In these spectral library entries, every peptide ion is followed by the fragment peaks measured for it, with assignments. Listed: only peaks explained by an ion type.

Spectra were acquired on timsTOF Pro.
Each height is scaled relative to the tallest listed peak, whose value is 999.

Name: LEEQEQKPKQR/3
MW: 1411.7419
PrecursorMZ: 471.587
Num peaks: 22
215.1357 37 a_2
240.0984 33 EQ-H2O internal
257.1599 43 QK internal
258.1073 28 EQ internal
303.1770 25 y_2
431.2690 42 y_3
448.2626 75 y_7-H2O++
448.7573 86 y_7-NH3++
457.2645 78 y_7++
511.2987 59 y_4-NH3
512.2880 166 y_8-H2O++
512.7802 109 y_8-NH3++
521.2913 117 y_8++
528.3230 999 y_4
576.8088 150 y_9-H2O++
585.8123 275 y_9++
641.3290 101 y_10-H2O++
650.3317 249 y_10++
656.4189 175 y_5
767.4474 23 y_6-NH3
784.4784 165 y_6
913.5198 80 y_7
Confidence: very high, 99%

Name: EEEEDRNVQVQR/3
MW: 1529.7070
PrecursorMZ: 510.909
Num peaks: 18
241.0799 133 b_2-H2O
303.1770 200 y_2
327.2014 51 VQV internal
370.1228 80 b_3-H2O
402.2459 566 y_3
450.2639 127 y_7++
451.6815 71 b_7++
499.2606 51 y_8-NH3++
507.7743 601 y_8++
513.2767 291 y_4-NH3
530.3025 643 y_4
563.2882 263 y_9-H2O++
572.2937 756 y_9++
627.8104 136 y_10-H2O++
636.8181 999 y_10++
692.3369 94 y_11-H2O++
701.3388 179 y_11++
884.3336 100 b_7-H2O
Confidence: very high, 99%

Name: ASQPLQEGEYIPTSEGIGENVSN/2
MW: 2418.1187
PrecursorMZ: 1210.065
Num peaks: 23
269.1218 187 b_3-H2O
301.1144 119 GEN internal
339.2046 102 QPL internal
400.1824 264 GENV internal
430.1906 69 ENVS internal
433.2068 147 y_4
468.2460 151 PLQE internal
469.2739 137 a_5
497.2692 256 b_5
602.2385 69 y_6-NH3
607.3171 76 b_6-H2O
619.2668 999 y_6
625.3313 421 b_6
654.3083 72 PLQEGE internal
736.3601 192 b_7-H2O
754.3720 663 b_7
771.3566 100 y_8-H2O
789.3708 434 y_8
811.3915 106 b_8
940.4354 180 b_9
1203.5464 371 y_12
1216.5854 442 b_11
1316.6300 122 y_13
Confidence: very high, 99%

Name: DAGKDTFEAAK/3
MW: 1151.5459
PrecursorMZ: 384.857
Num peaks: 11
289.1856 381 y_3
400.2177 960 y_4-H2O
418.2276 999 y_4
455.2414 362 y_8++
487.2156 782 b_5
493.1905 265 DTFE internal
570.2469 246 b_6-H2O
571.2356 295 b_6-NH3
588.2636 586 b_6
666.3490 271 y_6
781.3727 780 y_7
Confidence: very high, 99%

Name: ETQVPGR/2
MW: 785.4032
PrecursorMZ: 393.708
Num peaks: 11
213.0852 21 b_2-H2O
230.1142 43 TQ internal
312.1648 208 y_3-NH3
329.1921 999 y_3
341.1459 179 b_3-H2O
410.2494 28 y_4-H2O
428.2599 375 y_4
440.2195 67 b_4-H2O
539.2904 268 y_5-NH3
556.3191 500 y_5
657.3666 89 y_6
Confidence: very high, 99%